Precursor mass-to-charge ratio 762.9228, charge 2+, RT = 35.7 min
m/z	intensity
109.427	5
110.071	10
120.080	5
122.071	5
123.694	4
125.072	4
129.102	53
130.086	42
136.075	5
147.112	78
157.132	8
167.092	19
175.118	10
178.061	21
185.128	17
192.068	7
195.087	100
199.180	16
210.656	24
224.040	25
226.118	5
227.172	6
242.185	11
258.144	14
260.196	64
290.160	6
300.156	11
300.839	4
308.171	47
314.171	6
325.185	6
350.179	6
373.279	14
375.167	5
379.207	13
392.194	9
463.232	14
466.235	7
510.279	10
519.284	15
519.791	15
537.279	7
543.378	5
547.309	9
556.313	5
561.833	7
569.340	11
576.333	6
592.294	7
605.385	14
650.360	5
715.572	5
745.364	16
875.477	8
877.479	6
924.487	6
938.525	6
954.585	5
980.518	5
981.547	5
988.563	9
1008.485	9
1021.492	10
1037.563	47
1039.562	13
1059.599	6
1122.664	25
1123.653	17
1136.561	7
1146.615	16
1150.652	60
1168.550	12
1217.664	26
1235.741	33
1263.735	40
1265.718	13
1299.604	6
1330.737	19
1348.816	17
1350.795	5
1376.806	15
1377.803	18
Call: GHLASAINLTASEIK (0.99)
Modified residues: none | Molecular formula: C66H113N19O22 | Error: +0.2 ppm | Share of listed intensity explained: 42% | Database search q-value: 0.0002 | Order taken from the database: G1-H2, N8-L9, A11-E13
Peak annotations: 195.087 b2+, 147.112 y1+, 260.196 y2+, 129.102 y1-H2O+, 308.171 b3+, 130.086 y1-NH3+, 1217.664 y12+, 167.092 a2+, 1330.737 y13+, 379.207 b4+, 242.185 y2-H2O+, 110.071 imm. H, 988.563 y9+, 547.309 y5+, 875.477 y8+, 466.235 b5+, 537.279 b6+, 290.160 b3-H2O+, 1059.599 y10+, 877.479 b9+, 650.360 b7+

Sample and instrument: Digest: trypsin. Mass spectrometer: Q Exactive HF.